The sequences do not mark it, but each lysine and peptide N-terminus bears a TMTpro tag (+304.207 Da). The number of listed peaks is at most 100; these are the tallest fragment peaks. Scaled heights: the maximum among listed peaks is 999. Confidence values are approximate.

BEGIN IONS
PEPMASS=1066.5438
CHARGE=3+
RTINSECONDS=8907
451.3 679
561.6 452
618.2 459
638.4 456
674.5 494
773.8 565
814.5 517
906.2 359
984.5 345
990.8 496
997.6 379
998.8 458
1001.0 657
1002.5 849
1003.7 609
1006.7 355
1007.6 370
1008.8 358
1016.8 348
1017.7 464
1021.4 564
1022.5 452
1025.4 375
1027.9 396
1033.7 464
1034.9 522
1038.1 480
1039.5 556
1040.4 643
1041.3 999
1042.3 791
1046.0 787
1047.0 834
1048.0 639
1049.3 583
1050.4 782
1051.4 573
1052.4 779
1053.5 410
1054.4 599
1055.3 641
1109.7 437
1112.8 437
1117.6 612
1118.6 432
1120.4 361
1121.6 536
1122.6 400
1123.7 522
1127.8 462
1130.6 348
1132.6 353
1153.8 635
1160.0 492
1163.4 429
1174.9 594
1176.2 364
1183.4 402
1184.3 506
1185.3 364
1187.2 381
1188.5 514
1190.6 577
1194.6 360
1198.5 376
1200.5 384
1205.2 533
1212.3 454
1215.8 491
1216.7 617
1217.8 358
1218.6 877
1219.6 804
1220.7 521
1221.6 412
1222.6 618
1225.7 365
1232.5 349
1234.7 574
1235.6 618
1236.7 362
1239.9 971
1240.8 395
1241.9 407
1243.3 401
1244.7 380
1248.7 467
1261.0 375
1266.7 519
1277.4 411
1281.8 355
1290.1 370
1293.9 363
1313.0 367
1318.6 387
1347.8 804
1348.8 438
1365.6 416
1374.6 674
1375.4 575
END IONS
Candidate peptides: {"YGLPDSLAILSEMGEVTDGMM(+15.99)DTK": 0.70, "YGLPDSLAILSEMGEVTDGM(+15.99)MDTK": 0.20}
The site of the modification is ambiguous.
Species: Homo sapiens | Measured neutral mass: 3196.610 Da
What each peak is, taking the likeliest candidate:
- y1, 451.3
- b3, 638.4
- y4, 814.5
- b16²⁺, 990.8
- y6, 1002.5
- y6 13C, 1003.7
- b17²⁺, 1041.3
- y7, 1117.6
- y7 13C, 1118.6
- b8, 1121.6
- b8 13C, 1122.6
- y19²⁺, 1174.9
- y8, 1218.6
- y8 13C, 1219.6
- b9, 1234.7
- b10, 1347.8
- b10 13C, 1348.8
- y23²⁺, 1365.6

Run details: Species: Homo sapiens. HEK293T cells were subjected to Torin1 treatment or withdrawal of single amino acids, and newly synthesized proteins were labelled with azidohomoalanine, enriched on streptavidin and quantified by TMTpro 16plex. Trypsin digestion with RapiGest, TMTpro 16plex labelling, C18 SPE, Accucore150 column 180 min gradient, Orbitrap Fusion Lumos, MS3 TMT with real-time search. The sample: strain: HEK293T; material: cultured cells; extract: AHA-labelled newly synthesized proteins, streptavidin enrichment. Peptides were produced with trypsin as the protease. Which instrument and fragmentation? Orbitrap Fusion Lumos and CID. Fragments were measured at unit resolution, so match them within 0.5 m/z.